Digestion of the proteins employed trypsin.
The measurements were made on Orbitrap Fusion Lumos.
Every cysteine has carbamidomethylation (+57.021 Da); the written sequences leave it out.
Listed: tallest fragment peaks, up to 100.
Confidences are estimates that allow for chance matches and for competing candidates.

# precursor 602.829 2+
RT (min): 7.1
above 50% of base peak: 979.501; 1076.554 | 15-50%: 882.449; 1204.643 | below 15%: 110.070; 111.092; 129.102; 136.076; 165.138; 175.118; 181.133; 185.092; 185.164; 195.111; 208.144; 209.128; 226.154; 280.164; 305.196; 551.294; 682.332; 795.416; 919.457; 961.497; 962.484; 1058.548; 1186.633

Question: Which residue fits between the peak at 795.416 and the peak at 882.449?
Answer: Gap of 87.033 observed, consistent with residue mass 87.032 for serine (S).

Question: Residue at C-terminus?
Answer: R, that is, arginine.

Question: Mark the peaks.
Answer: y1 175.118 | y4 551.294 | y5 682.332 | y6 795.416 | y7 882.449 | y8 979.501 | y9 1076.554 | b2 226.154 | y8-H2O 961.497 | y9-H2O 1058.548 | b2-H2O 208.144 | b2-NH3 209.128 | b3-H2O 305.196 | precursor 1204.643 | PS internal 185.092 | PP internal 195.111 | Imm-Y 136.076

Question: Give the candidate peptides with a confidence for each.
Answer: KPPSLMYNVR 99%